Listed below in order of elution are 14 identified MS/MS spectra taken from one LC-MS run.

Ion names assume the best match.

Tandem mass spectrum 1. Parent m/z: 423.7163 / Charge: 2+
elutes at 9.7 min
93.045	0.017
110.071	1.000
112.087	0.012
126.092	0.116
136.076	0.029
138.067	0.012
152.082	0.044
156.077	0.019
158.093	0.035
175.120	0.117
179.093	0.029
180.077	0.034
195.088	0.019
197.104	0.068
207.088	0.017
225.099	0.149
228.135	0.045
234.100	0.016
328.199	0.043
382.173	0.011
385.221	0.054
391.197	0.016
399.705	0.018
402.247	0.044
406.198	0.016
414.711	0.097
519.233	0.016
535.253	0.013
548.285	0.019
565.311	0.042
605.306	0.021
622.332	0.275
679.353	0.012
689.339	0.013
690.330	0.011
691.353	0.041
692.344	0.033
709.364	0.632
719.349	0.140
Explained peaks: 175.120 y1 | 402.247 y3 | 565.311 y4 | 622.332 y5 | 709.364 y6 | 225.099 b2 | 158.093 y1-NH3 | 328.199 y2-NH3 | 385.221 y3-NH3 | 548.285 y4-NH3 | 605.306 y5-NH3 | 691.353 y6-H2O | 692.344 y6-NH3 | 207.088 b2-H2O | 197.104 a2 | 414.711 precursor-H2O++ | 228.135 int GK(+42.01) | 391.197 int YGK(+42.01) | 110.071 imm. H | 112.087 imm. R-NH3 | 126.092 imm. K(ac)-NH3 | 136.076 imm. Y
Possible sequences:
* HSGYGK(+42.01)R - 0.99

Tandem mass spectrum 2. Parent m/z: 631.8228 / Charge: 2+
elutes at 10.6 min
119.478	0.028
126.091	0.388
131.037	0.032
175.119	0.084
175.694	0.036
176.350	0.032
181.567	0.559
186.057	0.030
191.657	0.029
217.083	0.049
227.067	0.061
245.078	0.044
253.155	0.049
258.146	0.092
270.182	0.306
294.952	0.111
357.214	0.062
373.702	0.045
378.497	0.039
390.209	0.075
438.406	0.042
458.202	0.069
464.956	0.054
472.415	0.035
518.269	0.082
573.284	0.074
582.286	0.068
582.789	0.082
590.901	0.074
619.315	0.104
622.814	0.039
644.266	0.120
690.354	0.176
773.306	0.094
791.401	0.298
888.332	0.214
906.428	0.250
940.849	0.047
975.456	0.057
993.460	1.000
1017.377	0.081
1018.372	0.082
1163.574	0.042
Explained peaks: 175.119 y1 | 390.209 y4 | 518.269 y5 | 619.315 y6 | 690.354 y7 | 791.401 y8 | 906.428 y9 | 993.460 y10 | 1163.574 y11 | 582.286 y11++ | 270.182 b2 | 357.214 b3 | 573.284 b5 | 975.456 y10-H2O | 253.155 b2-NH3 | 622.814 precursor-H2O++ | 217.083 int DT | 258.146 int K(+42.01)S | 126.091 imm. K(ac)-NH3 | 582.789 y11++ isotope
Possible sequences:
* VK(+42.01)SDTATQGTGR - 0.99

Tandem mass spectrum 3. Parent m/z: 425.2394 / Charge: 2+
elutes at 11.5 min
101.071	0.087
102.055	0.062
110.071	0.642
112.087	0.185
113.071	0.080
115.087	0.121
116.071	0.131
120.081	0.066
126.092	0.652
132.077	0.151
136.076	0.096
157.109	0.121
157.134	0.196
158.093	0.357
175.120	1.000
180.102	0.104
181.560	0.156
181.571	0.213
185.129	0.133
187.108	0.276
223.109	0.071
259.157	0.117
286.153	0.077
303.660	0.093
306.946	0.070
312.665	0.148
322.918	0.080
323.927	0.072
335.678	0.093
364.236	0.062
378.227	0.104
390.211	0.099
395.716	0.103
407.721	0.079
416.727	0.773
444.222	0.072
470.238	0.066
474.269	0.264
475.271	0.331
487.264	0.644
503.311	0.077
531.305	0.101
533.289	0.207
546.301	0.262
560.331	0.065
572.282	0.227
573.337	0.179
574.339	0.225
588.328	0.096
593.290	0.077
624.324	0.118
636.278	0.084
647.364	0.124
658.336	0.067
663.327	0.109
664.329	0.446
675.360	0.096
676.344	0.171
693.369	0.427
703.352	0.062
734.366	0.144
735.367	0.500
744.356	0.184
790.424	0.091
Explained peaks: 175.120 y1 | 546.301 y5 | 693.369 y6 | 531.305 b4 | 588.328 b5 | 675.360 b6 | 157.109 y1-H2O | 158.093 y1-NH3 | 676.344 y6-NH3 | 286.153 b5-NH3++ | 658.336 b6-NH3 | 503.311 a4 | 560.331 a5 | 647.364 a6 | 416.727 precursor-NH3++ | 112.087 imm. R-NH3 | 120.081 imm. F | 126.092 imm. K(ac)-NH3
Possible sequences:
* RFGK(+42.01)GSR - 0.99
Looks chimeric with: LIHPASGR (2+), giving 364.236 b3 | 390.211 y4 | 487.264 y5 | 624.324 y6

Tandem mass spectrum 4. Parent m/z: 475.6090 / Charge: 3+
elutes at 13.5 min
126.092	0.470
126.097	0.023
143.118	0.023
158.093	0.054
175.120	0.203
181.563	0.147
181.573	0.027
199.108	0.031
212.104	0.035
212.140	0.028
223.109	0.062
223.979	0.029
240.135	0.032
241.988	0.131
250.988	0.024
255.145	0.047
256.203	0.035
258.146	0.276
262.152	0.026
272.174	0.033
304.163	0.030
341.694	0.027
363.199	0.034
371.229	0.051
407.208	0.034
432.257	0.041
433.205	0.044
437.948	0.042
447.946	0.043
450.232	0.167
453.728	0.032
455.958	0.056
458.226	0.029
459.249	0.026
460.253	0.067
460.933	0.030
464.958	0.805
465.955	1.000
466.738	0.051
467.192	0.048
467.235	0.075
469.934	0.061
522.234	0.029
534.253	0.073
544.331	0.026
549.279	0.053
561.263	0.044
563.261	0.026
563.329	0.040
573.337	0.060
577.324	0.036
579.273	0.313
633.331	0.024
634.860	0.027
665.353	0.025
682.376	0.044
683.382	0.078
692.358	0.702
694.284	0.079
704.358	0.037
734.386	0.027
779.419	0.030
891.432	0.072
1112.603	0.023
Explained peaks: 175.120 y1 | 272.174 y2 | 460.253 y4 | 573.337 y5 | 1112.603 y10 | 634.860 y11++ | 682.376 b6 | 341.694 b6++ | 577.324 b10++ | 158.093 y1-NH3 | 255.145 y2-NH3 | 665.353 b6-NH3 | 469.934 precursor-NH3+++ | 126.092 imm. K(ac)-NH3 | 143.118 imm. K(ac)
Possible sequences:
* RRPGQSK(+42.01)LSTPR - 0.90

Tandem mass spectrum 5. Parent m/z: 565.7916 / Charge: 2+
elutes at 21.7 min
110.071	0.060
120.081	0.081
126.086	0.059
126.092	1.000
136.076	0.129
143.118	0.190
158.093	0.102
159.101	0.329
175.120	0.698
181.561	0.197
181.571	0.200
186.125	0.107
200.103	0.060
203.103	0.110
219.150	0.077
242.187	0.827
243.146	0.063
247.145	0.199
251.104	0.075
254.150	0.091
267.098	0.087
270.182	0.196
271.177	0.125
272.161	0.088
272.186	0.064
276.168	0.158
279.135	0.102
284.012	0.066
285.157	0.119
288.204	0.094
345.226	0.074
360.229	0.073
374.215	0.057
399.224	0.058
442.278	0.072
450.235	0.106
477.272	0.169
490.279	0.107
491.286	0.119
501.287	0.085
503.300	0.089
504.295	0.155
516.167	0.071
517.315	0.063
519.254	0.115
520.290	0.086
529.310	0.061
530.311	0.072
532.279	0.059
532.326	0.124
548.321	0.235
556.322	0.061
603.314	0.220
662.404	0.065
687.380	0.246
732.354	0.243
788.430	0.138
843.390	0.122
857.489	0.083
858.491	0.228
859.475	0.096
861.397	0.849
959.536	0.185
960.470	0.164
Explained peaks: 175.120 y1 | 532.279 y4 | 603.314 y5 | 732.354 y6 | 861.397 y7 | 960.470 y8 | 270.182 b2 | 399.224 b3 | 158.093 y1-NH3 | 843.390 y7-H2O | 143.118 a1 | 242.187 a2 | 126.092 imm. K(ac)-NH3
Possible sequences:
* K(+42.01)VEEAEIDR - 0.99

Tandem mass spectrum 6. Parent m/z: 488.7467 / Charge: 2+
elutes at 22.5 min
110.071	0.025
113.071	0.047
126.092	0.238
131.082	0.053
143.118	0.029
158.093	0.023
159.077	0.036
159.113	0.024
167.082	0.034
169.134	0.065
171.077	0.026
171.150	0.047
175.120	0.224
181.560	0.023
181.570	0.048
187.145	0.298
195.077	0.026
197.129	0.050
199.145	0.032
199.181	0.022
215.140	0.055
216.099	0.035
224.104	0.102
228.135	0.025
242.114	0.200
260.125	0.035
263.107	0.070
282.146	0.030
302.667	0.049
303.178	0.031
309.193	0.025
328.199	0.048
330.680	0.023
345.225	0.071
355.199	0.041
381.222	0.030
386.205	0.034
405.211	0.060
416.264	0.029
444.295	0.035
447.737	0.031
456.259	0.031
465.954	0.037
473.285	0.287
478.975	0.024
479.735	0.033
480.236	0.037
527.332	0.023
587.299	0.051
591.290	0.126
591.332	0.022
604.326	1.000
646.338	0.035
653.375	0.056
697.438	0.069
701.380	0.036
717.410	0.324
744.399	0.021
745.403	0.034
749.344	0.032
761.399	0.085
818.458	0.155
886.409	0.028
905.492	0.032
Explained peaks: 175.120 y1 | 405.211 y3 | 591.290 y4 | 761.399 y5 | 216.099 b2 | 386.205 b3 | 158.093 y1-NH3 | 480.236 precursor-NH3++ | 126.092 imm. K(ac)-NH3 | 143.118 imm. K(ac)
Possible sequences:
* TNK(+42.01)WTER - 0.90

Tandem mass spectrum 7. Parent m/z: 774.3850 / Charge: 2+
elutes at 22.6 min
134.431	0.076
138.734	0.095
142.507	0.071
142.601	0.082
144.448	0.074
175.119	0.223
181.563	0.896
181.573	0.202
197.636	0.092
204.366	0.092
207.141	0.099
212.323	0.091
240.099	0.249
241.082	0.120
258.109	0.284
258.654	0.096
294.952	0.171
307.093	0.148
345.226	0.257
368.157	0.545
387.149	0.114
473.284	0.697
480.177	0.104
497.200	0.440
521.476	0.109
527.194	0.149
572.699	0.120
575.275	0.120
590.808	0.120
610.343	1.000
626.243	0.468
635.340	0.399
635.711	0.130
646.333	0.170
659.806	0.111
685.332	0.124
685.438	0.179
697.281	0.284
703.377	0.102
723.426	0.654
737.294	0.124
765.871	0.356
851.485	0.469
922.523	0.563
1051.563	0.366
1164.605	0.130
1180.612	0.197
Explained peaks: 175.119 y1 | 345.226 y2 | 473.284 y3 | 610.343 y4 | 723.426 y5 | 851.485 y6 | 922.523 y7 | 1051.563 y8 | 1180.612 y9 | 590.808 y9++ | 240.099 b2 | 368.157 b3 | 497.200 b4 | 626.243 b5 | 697.281 b6 | 480.177 b4-NH3 | 765.871 precursor-NH3++ | 258.109 int QE | 387.149 int QEE
Possible sequences:
* (-17.03)-QQQEEAQLHQK(+42.01)R - 0.99

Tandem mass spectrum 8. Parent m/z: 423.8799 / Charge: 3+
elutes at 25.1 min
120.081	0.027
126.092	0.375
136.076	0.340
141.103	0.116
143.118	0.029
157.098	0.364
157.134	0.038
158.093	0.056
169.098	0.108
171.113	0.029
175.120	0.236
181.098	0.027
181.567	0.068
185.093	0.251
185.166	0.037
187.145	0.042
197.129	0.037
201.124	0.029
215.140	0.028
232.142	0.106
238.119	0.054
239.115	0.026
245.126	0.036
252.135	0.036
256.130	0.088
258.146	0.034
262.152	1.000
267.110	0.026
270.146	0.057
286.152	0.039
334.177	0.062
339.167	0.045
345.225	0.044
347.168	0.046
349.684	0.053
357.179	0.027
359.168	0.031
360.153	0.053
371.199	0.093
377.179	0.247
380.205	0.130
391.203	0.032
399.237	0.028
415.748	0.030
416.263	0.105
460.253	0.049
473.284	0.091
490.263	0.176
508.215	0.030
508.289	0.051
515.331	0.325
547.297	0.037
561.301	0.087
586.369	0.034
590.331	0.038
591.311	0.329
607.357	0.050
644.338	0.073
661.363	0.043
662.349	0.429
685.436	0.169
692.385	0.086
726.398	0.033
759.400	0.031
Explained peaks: 175.120 y1 | 232.142 y2 | 347.168 y3 | 460.253 y4 | 561.301 y5 | 349.684 y6++ | 158.093 y1-NH3 | 391.203 y7-H2O++
Possible sequences:
* NQDLTHTLDGR - 0.90

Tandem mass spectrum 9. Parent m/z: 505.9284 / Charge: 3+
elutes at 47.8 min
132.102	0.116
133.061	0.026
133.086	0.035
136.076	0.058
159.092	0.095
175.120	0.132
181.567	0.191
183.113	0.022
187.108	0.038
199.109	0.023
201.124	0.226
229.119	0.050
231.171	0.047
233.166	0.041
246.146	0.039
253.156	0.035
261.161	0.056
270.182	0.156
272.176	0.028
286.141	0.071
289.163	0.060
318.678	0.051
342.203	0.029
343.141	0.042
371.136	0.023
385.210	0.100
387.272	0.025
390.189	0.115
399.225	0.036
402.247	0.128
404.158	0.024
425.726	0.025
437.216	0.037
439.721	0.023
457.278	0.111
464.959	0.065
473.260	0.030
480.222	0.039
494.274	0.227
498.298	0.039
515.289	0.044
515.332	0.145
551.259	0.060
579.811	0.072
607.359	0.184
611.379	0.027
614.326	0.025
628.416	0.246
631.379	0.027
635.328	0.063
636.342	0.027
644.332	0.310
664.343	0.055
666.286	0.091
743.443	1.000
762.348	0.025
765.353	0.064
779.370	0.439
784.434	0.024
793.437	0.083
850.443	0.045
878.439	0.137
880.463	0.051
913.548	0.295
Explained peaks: 175.120 y1 | 387.272 y3 | 515.289 y8++ | 579.811 y9++ | 644.332 y10++ | 229.119 b2 | 635.328 y10-H2O++ | 201.124 a2
Possible sequences:
* DLEEERDLELVR - 0.90

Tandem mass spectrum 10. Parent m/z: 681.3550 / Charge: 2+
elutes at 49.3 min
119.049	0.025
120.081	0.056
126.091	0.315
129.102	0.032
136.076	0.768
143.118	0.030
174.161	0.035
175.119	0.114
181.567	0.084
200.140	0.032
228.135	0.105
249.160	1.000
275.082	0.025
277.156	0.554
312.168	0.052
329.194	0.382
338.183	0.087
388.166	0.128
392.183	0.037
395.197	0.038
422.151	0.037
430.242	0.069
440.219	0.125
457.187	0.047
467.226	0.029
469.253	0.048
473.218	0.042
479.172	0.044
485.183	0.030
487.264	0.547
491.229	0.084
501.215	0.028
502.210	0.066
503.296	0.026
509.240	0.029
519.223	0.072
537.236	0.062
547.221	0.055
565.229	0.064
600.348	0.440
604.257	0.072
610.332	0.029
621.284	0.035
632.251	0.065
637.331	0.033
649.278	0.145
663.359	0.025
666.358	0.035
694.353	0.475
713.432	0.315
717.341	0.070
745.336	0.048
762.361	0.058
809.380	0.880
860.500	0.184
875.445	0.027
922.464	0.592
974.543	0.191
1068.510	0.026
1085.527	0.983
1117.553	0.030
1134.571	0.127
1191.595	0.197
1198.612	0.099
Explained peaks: 175.119 y1 | 329.194 y3 | 430.242 y4 | 487.264 y5 | 600.348 y6 | 713.432 y7 | 860.500 y8 | 974.543 y9 | 1134.571 y10 | 1191.595 y11 | 228.135 b2 | 388.166 b3 | 502.210 b4 | 649.278 b5 | 762.361 b6 | 875.445 b7 | 312.168 y3-NH3 | 469.253 y5-H2O | 1117.553 y10-NH3 | 485.183 b4-NH3 | 632.251 b5-NH3 | 745.336 b6-NH3 | 143.118 a1 | 200.140 a2 | 621.284 a5 | 422.151 int C(+57.02)NF | 479.172 int GC(+57.02)NF | 120.081 imm. F | 126.091 imm. K(ac)-NH3
Possible sequences:
* K(+42.01)GC(+57.02)NFIIGTPGR - 0.99

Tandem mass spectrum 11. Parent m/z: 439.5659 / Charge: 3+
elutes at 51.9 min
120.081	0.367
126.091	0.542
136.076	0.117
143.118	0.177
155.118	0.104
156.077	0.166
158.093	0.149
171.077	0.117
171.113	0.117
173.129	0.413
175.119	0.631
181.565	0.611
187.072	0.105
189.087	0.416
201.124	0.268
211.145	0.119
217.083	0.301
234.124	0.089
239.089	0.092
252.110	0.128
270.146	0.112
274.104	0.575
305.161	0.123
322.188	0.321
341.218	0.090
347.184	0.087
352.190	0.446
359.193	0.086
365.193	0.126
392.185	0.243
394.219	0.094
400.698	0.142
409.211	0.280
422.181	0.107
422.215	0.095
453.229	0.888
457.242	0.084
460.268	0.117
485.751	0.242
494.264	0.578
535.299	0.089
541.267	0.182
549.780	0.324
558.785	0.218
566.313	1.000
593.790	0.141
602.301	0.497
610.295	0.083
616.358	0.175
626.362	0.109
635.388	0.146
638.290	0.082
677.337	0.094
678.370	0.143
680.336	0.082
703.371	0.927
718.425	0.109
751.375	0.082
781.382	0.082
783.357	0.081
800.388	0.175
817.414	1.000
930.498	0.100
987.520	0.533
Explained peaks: 175.119 y1 | 322.188 y2 | 453.229 y3 | 566.313 y4 | 703.371 y5 | 352.190 y5++ | 817.414 y6 | 409.211 y6++ | 930.498 y7 | 987.520 y8 | 494.264 y8++ | 558.785 y9++ | 602.301 y10++ | 201.124 b2 | 751.375 b7 | 158.093 y1-NH3 | 305.161 y2-NH3 | 800.388 y6-NH3 | 400.698 y6-NH3++ | 457.242 y7-NH3++ | 485.751 y8-NH3++ | 549.780 y9-H2O++ | 593.790 y10-NH3++ | 173.129 a2 | 143.118 int GL-CO | 171.113 int GL | 187.072 int EG | 189.087 int SE-CO | 217.083 int SE | 252.110 int NH | 274.104 int SEG | 365.193 int LNH | 422.215 int GLNH | 120.081 imm. F
Possible sequences:
* LSEGLNHLMFR - 0.99

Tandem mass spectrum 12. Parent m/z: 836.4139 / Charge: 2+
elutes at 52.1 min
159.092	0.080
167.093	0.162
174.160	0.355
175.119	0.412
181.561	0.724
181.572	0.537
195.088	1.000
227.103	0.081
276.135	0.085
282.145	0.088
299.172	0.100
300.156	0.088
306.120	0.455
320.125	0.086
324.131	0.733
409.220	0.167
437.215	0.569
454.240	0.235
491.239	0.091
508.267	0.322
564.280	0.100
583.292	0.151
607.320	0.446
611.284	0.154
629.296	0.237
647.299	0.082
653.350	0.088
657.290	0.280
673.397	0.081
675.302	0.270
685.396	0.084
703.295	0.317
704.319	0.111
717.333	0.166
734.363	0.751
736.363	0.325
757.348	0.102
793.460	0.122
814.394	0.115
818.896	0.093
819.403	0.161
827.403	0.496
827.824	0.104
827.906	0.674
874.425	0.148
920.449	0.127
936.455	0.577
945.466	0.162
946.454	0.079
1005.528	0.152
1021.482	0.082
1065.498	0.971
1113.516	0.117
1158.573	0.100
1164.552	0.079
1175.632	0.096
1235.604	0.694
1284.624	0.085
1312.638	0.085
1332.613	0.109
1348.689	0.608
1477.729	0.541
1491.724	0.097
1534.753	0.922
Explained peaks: 175.119 y1 | 508.267 y3 | 734.363 y5 | 936.455 y7 | 1065.498 y8 | 1235.604 y9 | 1348.689 y10 | 1477.729 y11 | 1534.753 y12 | 195.088 b2 | 324.131 b3 | 437.215 b4 | 607.320 b5 | 736.363 b6 | 1164.552 b10 | 491.239 y3-NH3 | 717.333 y5-NH3 | 306.120 b3-H2O | 819.403 b7-H2O | 920.449 b8-H2O | 167.093 a2 | 409.220 a4 | 827.403 precursor-H2O++ | 227.103 int PE | 282.145 int K(+42.01)E-H2O | 300.156 int K(+42.01)E | 159.092 imm. W | 827.906 precursor-H2O++ isotope
Possible sequences:
* HGELK(+42.01)ETTPEFWR - 0.99

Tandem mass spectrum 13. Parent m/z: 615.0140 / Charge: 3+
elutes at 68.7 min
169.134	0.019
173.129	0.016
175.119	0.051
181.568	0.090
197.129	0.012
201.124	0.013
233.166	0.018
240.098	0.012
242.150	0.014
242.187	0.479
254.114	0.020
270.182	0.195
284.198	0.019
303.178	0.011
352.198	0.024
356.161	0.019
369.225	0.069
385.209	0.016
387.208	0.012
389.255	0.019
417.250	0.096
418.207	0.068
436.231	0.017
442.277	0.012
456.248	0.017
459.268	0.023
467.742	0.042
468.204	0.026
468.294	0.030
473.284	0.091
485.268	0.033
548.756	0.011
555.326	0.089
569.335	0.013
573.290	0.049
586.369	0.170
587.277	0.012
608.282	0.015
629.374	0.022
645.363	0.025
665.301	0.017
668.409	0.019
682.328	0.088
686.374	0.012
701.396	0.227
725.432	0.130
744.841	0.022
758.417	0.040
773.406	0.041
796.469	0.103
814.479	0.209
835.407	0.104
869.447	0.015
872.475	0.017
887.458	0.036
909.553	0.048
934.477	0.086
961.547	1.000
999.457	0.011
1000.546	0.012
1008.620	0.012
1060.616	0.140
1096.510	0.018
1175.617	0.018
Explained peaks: 175.119 y1 | 369.225 y3 | 468.294 y4 | 555.326 y5 | 668.409 y6 | 725.432 y7 | 796.469 y8 | 909.553 y9 | 1008.620 y10 | 608.282 b6 | 665.301 b7 | 835.407 b8 | 418.207 b8++ | 934.477 b9 | 467.742 b9++ | 1175.617 b12 | 352.198 y3-NH3 | 242.150 int LAG | 284.198 int VLA | 456.248 int DIGK(+42.01)
Possible sequences:
* NHGADIGK(+42.01)VLAGISVPPR - 0.99

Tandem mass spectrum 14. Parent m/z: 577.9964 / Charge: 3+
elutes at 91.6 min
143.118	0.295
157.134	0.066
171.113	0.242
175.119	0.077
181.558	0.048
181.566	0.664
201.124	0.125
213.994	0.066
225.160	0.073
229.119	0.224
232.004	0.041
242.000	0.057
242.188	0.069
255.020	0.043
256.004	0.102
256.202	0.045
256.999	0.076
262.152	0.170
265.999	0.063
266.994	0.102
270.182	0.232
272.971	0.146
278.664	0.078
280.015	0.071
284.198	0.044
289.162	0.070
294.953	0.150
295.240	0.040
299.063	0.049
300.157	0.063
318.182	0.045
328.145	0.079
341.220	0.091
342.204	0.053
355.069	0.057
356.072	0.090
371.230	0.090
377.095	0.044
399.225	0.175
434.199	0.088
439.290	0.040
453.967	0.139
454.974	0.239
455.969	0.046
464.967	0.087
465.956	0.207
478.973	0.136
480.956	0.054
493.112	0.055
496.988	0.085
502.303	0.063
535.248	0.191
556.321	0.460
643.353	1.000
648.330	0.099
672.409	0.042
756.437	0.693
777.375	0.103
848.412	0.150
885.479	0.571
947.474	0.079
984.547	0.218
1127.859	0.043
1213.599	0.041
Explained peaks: 175.119 y1 | 262.152 y2 | 434.199 y4 | 535.248 y5 | 648.330 y6 | 777.375 y7 | 848.412 y8 | 947.474 y9 | 502.303 b5 | 157.134 a2 | 143.118 imm. K(ac)
Possible sequences:
* LAFLGIK(+42.01)VAELTGDSR - 0.90

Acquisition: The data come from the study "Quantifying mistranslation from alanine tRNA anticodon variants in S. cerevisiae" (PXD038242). Source organism: Saccharomyces cerevisiae. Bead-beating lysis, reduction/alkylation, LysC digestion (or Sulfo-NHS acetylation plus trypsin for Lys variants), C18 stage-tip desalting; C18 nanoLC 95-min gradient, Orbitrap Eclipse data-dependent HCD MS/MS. Sample details: material: cells; medium: medium lacking leucine and uracil. enzyme=trypsin. Acquired on Orbitrap Eclipse with HCD.